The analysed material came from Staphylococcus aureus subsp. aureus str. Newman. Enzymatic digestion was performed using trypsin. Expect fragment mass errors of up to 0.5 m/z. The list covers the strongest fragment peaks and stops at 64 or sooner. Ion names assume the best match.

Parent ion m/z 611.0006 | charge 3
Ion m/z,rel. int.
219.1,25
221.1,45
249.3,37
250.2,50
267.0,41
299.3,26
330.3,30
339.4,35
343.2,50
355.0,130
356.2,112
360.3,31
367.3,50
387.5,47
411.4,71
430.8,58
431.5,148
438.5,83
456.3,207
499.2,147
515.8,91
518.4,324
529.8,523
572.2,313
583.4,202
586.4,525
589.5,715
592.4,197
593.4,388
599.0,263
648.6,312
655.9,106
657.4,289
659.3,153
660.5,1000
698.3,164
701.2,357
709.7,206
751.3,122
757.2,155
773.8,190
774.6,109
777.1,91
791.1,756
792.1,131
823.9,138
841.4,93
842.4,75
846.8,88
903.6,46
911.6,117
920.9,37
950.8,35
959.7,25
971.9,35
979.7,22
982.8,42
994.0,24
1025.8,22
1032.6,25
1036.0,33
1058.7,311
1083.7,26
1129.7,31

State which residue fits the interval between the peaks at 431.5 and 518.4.
The peaks are 86.9 apart, matching serine (S) with residue mass 87.0.

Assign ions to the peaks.
y3 +FVR[Label:13C(6)15N(4)]: 431.5
y4 +S: 518.4
y5 +A: 589.5
y6 +A: 660.5
y7++ +I: 387.5
b5: 583.4
b8 +NVD: 911.6
b8++: 456.3
b9 +F: 1058.7
b9++: 529.8
b10++ +I: 586.4
b12++ +AA: 657.4
b13++ +S: 701.2
b15++ +FV: 823.9
y8-NH3: 903.6
b12-H2O++: 648.6

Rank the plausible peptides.
FGIK[Label:13C(6)15N(2)]ENVDFIAASFVR[Label:13C(6)15N(4)], probability 99%

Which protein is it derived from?
Pyruvate kinase (pyk, Q99TG5), residues 180 to 195.

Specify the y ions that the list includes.
y3, y4, y5, y6 and y7.